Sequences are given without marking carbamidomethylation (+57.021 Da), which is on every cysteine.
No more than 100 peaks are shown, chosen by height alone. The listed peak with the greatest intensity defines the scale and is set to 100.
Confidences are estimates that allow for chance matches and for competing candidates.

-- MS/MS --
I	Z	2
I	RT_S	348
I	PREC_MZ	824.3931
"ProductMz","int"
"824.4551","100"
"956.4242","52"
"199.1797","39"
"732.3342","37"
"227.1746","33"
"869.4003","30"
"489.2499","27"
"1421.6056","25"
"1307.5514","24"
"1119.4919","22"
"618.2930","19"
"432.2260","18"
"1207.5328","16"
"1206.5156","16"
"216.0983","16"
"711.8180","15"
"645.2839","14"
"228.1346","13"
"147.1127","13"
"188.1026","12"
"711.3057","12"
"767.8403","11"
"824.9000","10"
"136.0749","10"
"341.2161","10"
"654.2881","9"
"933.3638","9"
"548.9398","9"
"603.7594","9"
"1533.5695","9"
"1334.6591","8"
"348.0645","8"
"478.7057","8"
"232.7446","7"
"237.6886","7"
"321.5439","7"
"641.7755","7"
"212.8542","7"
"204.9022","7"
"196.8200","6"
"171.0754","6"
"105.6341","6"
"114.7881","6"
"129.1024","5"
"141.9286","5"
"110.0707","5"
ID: LLNTSYSHNEGPGMK
Confidence: 99%
Chemical formula: C70H110N20O24S; Theoretical neutral mass: 1646.7723 Da; Explained intensity: 66%; Neutral mass: 1646.772 Da; Stretches of unproven order: P12-M14
Fragment annotation: 956.4242 -> y9 | 199.1797 -> a2 | 732.3342 -> y7 | 227.1746 -> b2 | 869.4003 -> y8 | 489.2499 -> y5 | 1421.6056 -> y13 | 1307.5514 -> y12 | 1119.4919 -> y10 | 618.2930 -> y6 | 432.2260 -> y4 | 1206.5156 -> y11 | 216.0983 -> internal-NT | 645.2839 -> y12-H2O(2+) | 228.1346 -> internal-LN | 147.1127 -> y1 | 188.1026 -> internal-NT-CO | 711.3057 -> y13(2+) | 767.8403 -> y14(2+) | 136.0749 -> imm Y | 341.2161 -> b3 | 654.2881 -> y12(2+) | 603.7594 -> y11(2+) | 478.7057 -> y9(2+) | 129.1024 -> y1-H2O | 110.0707 -> imm H

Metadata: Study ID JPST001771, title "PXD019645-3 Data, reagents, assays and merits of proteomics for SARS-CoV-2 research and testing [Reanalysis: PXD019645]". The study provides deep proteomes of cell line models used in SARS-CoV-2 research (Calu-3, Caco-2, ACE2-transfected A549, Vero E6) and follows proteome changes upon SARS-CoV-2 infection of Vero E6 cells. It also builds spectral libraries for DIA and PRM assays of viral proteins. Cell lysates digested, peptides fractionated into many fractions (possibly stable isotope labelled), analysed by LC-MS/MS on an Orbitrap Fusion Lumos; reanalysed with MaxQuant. Sample conditions: material: cells. Peptides were generated by digestion with trypsin. The instrument was Orbitrap Fusion Lumos.